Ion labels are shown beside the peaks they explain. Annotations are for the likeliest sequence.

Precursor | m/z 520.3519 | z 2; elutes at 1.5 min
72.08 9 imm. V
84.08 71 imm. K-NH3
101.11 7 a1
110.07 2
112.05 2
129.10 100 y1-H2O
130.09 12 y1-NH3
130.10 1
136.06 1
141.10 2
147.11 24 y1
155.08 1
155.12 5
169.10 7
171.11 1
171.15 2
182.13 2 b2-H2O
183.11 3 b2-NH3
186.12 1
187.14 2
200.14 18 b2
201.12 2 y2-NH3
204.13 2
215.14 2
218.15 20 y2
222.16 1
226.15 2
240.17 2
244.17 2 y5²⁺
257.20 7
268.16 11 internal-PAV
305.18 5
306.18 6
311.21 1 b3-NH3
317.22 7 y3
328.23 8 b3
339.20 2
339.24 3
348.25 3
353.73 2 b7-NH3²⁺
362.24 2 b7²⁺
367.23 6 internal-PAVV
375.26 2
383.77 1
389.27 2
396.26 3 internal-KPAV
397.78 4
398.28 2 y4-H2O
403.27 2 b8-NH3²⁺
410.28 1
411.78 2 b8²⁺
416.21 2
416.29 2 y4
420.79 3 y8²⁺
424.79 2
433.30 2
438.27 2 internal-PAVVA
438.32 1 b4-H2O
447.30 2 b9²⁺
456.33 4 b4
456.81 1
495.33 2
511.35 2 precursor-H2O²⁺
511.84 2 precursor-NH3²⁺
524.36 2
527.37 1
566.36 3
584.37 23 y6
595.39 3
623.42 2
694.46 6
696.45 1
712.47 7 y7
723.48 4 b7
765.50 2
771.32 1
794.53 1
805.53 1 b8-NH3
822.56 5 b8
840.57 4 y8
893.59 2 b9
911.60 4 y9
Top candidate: KAKKPAVVAK (prob. 99%)
PTMs: none
Molecular formula: C48H90N14O11
Calculated monoisotopic mass: 1038.6913 Da
Precursor mass error: -2.0 ppm
Bond coverage: 9 of 9
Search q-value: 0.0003
Measured neutral mass: 1038.689 Da
Order not fixed by the main ion series: none

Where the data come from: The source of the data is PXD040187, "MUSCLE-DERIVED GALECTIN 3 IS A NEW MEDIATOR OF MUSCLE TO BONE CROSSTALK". Organism: Mus musculus. Digestion of the proteins employed trypsin. The peptides were measured on Q Exactive.